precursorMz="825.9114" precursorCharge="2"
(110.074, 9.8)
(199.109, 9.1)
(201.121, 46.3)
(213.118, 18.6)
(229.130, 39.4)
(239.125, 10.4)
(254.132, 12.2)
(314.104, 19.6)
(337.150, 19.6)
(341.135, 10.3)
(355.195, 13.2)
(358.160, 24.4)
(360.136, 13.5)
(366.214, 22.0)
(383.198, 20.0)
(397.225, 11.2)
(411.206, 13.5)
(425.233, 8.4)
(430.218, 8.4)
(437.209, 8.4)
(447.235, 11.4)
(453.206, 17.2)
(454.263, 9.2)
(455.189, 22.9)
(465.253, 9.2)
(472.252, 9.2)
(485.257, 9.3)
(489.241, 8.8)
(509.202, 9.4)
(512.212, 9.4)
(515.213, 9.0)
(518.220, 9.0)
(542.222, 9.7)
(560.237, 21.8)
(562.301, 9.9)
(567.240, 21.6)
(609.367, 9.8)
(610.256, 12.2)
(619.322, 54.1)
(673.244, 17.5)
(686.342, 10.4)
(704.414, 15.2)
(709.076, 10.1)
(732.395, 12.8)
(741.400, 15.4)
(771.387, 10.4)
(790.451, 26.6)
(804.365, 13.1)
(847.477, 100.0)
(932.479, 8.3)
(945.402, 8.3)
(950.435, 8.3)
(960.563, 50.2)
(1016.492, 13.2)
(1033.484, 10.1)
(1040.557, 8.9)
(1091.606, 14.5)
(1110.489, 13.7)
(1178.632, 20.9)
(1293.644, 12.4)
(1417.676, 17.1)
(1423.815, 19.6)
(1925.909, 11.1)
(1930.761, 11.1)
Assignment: DLEDSMIGPEVVHPL (confident)
Monoisotopic mass: 1649.7971 Da; Matched intensity: 42%; Backbone bonds with an ion: 7 of 14; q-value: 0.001; Source protein: Syndecan-4 (SDC4, P31431); Residues: 68-82; Observed mass: 1649.808 Da
Explained peaks: 110.07 imm(H), 201.12 a2, 358.16 b3, 366.21 y3, 383.20 int. GPEV, 455.19 b4-H2O, 465.25 int. EVVH, 542.22 b5-H2O, 560.24 b5, 562.30 int. PEVVH, 673.24 b6-H2O, 790.45 y7, 804.37 b7, 847.48 y8, 960.56 y9, 1091.61 y10, 1178.63 y11, 1293.64 y12

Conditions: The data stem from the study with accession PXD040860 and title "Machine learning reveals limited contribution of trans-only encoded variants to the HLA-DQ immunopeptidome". Sample origin: Homo sapiens. Recorded for this sample: run type: fraction series; strain: IHW09075; material: HLA-homozygous B lymphoblastoid cells; medium: RPMI with 15% fetal bovine serum and sodium pyruvate; extract: HLA-DQ-bound peptides (SPVL3 antibody affinity eluate); fraction: RP-HPLC fraction 23. Keep in mind that nobody digested this sample with a protease before measuring it. The peptides were measured on TripleTOF 5600.